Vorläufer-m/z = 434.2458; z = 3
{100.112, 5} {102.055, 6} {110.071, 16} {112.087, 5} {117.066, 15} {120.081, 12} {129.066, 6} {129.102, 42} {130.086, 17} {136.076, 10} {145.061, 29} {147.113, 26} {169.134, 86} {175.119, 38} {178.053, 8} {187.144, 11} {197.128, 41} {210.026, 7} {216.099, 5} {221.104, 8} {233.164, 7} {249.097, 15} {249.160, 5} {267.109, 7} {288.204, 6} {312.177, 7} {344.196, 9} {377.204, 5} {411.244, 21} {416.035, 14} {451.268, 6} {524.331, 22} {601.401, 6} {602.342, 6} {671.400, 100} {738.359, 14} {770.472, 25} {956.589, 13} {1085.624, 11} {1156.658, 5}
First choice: SGAELVRPGTSVK
How sure: favoured
Peak assignments:
imm. E: 102.055
imm. R-NH3: 112.087
a2: 117.066
y1-H2O: 129.102
y1-NH3: 130.086
b2: 145.061
y1: 147.113
b3: 216.099
y9: 956.589
y10: 1085.624
y11: 1156.658

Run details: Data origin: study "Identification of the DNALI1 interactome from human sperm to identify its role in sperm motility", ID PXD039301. The analysed material came from Homo sapiens. Sperm lysed in RIPA buffer, immunoprecipitated with anti-DNALI1 or IgG on protein A/G beads, separated by SDS-PAGE, silver stained, in-gel trypsin digested; nanoLC C18 95-min gradient, Orbitrap HCD DDA. Sample details: material: sperm; treatment: IgG control immunoprecipitation; extract: immunoprecipitate, in-gel digest. Enzyme used for proteolysis: trypsin. MS/MS acquired on Orbitrap Fusion. Where isotope peaks gave a fragment's charge, it was converted to its singly charged m/z.